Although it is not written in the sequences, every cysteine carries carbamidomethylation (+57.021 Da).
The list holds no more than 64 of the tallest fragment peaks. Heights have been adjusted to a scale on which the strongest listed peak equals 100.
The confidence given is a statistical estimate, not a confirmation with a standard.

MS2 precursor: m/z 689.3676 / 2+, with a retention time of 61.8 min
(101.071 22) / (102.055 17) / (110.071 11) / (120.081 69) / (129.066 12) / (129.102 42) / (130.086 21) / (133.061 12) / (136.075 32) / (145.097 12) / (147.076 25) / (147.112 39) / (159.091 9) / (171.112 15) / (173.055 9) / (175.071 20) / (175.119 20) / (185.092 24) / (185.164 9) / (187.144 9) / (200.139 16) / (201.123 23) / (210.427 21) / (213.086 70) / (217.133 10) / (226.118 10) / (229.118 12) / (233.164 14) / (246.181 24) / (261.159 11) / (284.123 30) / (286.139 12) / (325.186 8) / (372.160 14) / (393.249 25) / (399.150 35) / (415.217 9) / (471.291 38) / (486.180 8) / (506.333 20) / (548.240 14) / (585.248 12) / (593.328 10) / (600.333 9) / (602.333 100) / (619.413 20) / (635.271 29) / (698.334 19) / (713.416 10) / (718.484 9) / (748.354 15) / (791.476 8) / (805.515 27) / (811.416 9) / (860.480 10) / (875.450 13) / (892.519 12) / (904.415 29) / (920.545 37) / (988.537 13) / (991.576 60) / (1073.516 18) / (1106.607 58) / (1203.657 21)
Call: SSPDADSVILFVK 0.99
Chemical formula: C62H100N14O21; Error: +1.4 ppm; Explained intensity: 60%; Backbone bonds with an ion: 11 of 12; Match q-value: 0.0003; From protein: Translocon-associated protein subunit alpha (LOC116305411, A0A6P8IVP0)
Fragment annotation: 120.081 = immonium F | 129.102 = y1-H2O | 130.086 = y1-NH3 | 147.076 = a2 | 147.112 = y1 | 175.071 = b2 | 185.092 = internal-SP | 213.086 = internal-PD | 233.164 = internal-LF-CO | 246.181 = y2 | 261.159 = internal-LF | 284.123 = internal-PDA | 393.249 = y3 | 399.150 = internal-PDAD | 415.217 = internal-DSVI | 486.180 = internal-PDADS | 506.333 = y4 | 585.248 = internal-PDADSV | 593.328 = y11-H2O^2+ | 602.333 = y11^2+ | 619.413 = y5 | 718.484 = y6 | 805.515 = y7 | 920.545 = y8 | 991.576 = y9 | 1106.607 = y10 | 1203.657 = y11

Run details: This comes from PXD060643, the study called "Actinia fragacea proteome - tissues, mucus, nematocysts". Sample source (organism): Actinia fragacea. Sample details: material: nematocysts; extract: SDT buffer protein extract, trypsin digest. Protease for the digest: trypsin. The instrument used was Q Exactive HF.